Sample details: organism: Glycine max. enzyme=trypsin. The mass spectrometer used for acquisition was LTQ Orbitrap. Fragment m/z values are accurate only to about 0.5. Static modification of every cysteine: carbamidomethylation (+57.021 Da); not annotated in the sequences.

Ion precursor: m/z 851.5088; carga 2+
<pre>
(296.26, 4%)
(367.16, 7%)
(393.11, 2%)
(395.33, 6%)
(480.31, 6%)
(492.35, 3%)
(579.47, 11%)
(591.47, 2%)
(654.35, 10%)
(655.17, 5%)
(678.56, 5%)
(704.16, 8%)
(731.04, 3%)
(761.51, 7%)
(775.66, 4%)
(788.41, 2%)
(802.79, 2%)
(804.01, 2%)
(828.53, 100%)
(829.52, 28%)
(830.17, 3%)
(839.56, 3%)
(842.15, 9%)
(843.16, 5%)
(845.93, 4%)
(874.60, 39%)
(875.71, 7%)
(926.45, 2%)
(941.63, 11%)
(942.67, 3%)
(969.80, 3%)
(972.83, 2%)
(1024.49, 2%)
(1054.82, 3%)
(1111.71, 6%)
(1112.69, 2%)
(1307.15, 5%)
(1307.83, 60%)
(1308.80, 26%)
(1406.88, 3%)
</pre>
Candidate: VPVVPVGLLPPSMQIR
Reliability: near certain
PTMs: none; Molecular formula: C79H136N20O19S; Mass error: +1.1 ppm; Cleavages seen: 7 of 15; Neutral mass: 1701.003 Da; Residues the ladder does not order: V1-V3, P10-R16
Assignments: 296.26 b3, 395.33 b4, 492.35 b5, 591.47 b6, 654.35 y12^2+, 704.16 y13^2+, 761.51 b8, 828.53 y7, 829.52 y7 13C, 842.15 precursor-H2O^2+, 874.60 b9, 875.71 b9 13C, 941.63 y8, 942.67 y8 13C, 1054.82 y9, 1111.71 y10, 1112.69 y10 13C, 1307.83 y12, 1308.80 y12 13C, 1406.88 y13